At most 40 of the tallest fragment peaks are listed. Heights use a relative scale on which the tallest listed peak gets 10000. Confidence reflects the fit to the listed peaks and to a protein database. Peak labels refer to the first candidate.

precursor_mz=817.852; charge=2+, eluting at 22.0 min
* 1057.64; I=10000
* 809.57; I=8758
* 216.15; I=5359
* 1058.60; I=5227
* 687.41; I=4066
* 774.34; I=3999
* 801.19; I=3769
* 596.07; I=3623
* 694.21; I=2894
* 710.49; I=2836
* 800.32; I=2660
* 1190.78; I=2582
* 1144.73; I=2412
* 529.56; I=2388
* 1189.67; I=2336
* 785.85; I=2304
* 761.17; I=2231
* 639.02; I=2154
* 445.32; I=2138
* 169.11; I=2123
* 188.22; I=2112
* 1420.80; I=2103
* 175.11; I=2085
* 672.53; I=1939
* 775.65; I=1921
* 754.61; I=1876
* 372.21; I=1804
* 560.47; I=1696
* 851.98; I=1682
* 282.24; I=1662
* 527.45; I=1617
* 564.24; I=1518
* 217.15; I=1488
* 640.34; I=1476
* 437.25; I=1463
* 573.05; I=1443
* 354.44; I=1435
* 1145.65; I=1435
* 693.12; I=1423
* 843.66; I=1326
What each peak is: y_1 175.11; y_5 527.45; y_6 687.41; y_7 774.34; y_9 1057.64; y_9 2+ 529.56; y_10 1144.73; y_10 2+ 573.05; y_13 2+ 710.49; y_14 2+ 761.17; b_2 216.15; b_4-H2O 372.21; b_6-H2O 560.47; a_2 188.22; y_9 iso1 1058.60; y_10 iso1 1145.65
Proposed sequence: NTSSTSPWSC[Carbamidomethyl]GASHR - confident, 99%
Mods: carbamidomethylation on C10; Calculated mass: 1633.6903 Da; Intensity explained: 47%; Bond coverage: 8 of 14; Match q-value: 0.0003; Residues whose order the peaks leave open: S3-T5, P7-W8, G11-H14

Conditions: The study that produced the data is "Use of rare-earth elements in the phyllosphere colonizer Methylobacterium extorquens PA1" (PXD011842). Source species: Methylorubrum extorquens PA1. Conditions of this sample: strain: PA1; material: bacterial cells. Digestion was done with trypsin. Run on Orbitrap Fusion, fragmented with HCD. Low-resolution MS/MS; allow 0.5 m/z on fragment masses.